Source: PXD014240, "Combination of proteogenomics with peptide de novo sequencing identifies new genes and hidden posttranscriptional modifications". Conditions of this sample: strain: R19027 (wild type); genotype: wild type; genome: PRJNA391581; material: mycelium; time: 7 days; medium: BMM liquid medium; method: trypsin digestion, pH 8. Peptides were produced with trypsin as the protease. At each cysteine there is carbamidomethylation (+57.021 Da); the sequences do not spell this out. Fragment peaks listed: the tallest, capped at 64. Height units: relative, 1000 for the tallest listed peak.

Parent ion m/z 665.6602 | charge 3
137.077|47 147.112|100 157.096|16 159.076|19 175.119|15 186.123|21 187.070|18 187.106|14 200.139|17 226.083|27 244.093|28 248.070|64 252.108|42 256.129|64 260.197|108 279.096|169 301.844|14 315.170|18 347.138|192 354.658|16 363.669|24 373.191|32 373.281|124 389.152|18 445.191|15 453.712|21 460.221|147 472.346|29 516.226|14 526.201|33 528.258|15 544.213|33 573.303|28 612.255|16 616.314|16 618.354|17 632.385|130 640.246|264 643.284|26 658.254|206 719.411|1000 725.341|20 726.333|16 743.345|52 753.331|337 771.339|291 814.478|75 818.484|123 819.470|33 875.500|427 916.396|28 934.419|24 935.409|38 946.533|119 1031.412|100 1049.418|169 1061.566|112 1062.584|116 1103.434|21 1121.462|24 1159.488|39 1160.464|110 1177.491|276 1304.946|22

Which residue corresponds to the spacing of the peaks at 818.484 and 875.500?
The spacing comes out at 57.016. That corresponds to glycine (G), residue mass 57.021.

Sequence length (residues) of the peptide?
17 residues long.

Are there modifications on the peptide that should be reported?
No, none to report.

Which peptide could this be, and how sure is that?
ENYHNIYDAGVSCVLLK
How sure: high, 99%

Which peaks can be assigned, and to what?
719.411 is y6; 875.500 is y8; 753.331 is b6-H2O; 771.339 is b6; 1177.491 is b10; 640.246 is b5-H2O; 658.254 is b5; 347.138 is VSC internal; 1049.418 is b8; 279.096 is YD internal; 460.221 is SCVL internal; 632.385 is y5; 373.281 is y3; 818.484 is y7; 946.533 is y9; 1061.566 is y10; 1160.464 is b10-NH3; 260.197 is y2; 1031.412 is b8-H2O; 147.112 is y1; 248.070 is SC internal; 743.345 is a6; 252.108 is HN internal; 1159.488 is b10-H2O; 526.201 is b4-H2O; 544.213 is b4; 373.191 is CVL internal; 472.346 is y4; 916.396 is b7-H2O; 244.093 is b2; 226.083 is b2-H2O; 934.419 is b7; 1103.434 is b9-NH3; 159.076 is DA-CO internal; 389.152 is b3-H2O; 187.070 is DA internal; 157.096 is GV internal; 528.258 is YHNI internal; 187.106 is VS internal

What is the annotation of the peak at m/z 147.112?
Peak m/z 147.112 -> y1: the last residue (K), charge 1+.

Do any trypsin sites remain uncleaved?
None were missed.

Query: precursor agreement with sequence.
The calculated value is m/z 665.6595, and the resulting error is +1.0 ppm.

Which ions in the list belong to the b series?
b2, b4, b5, b6, b7, b8 and b10.